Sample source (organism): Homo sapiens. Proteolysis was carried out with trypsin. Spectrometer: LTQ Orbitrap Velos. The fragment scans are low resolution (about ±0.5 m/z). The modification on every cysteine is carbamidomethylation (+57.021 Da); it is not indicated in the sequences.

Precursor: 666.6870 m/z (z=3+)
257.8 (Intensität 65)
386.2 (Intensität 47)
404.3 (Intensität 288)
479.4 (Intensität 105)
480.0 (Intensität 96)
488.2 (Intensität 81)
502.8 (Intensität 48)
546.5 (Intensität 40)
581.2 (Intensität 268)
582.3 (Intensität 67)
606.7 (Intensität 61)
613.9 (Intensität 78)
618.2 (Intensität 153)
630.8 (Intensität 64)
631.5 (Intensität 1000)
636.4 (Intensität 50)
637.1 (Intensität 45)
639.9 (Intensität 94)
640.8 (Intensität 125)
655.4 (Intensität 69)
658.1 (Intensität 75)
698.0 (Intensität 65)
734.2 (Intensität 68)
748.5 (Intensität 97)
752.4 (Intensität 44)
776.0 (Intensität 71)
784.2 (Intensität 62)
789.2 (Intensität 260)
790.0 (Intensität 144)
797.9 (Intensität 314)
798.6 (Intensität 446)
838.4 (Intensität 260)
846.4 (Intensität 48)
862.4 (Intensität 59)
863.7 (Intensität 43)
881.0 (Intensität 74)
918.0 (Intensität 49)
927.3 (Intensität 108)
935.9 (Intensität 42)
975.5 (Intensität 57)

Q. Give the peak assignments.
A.
m/z 404.3: y3 +PCK
m/z 838.4: y7
m/z 734.2: b6
m/z 862.4: b7 +K
m/z 975.5: b8 +I
m/z 488.2: b8 2+
m/z 581.2: b10 2+ +GK
m/z 698.0: b12 2+ +PH
m/z 748.5: b13 2+ +T
m/z 797.9: b14 2+ +V
m/z 846.4: b15 2+ +P
m/z 618.2: b16 3+ +C
m/z 386.2: y3-H2O
m/z 789.2: b14-H2O 2+
m/z 479.4: b8-H2O 2+ or y13 3+

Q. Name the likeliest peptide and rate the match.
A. RGYWGNKIGKPHTVPCK 0.99

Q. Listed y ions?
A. y3 and y7.

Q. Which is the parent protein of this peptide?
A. Small ribosomal subunit protein uS5 (RPS2, P15880), residues 167 to 183.